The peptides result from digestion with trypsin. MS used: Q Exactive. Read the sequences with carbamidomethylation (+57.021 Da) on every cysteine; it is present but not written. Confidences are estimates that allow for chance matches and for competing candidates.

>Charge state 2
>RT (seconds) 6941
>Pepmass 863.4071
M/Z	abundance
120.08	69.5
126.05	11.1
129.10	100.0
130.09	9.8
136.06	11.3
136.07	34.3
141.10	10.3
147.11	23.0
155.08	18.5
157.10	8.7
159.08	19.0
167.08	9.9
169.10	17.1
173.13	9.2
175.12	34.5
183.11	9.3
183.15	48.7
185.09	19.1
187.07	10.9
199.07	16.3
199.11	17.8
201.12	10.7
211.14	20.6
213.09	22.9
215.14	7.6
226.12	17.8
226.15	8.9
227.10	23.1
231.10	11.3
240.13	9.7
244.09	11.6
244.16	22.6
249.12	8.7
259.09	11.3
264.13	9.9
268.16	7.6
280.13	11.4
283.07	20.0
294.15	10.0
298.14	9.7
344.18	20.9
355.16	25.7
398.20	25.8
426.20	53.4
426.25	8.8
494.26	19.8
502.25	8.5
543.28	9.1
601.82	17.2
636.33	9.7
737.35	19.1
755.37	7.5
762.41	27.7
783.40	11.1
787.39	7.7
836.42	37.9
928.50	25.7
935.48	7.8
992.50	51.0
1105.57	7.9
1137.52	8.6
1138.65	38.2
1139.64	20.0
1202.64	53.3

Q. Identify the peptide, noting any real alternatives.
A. S(ph)LDGAPIGVVDQSLM(ox)K (confidence 0.99)

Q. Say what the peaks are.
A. 147.11 y1; 294.15 y2; 494.26 y4; 737.35 y6; 836.42 y7; 935.48 y8; 992.50 y9; 1105.57 y10; 1202.64 y11; 601.82 y11^2; 129.10 y1-18; 130.09 y1-17; 928.50 y9-64; 183.11 b2-98; 298.14 b3-98; 355.16 b4-98; 426.20 b5-98; 636.33 b7-98; 226.12 internal GAP; 244.09 internal DGA; 268.16 internal PIG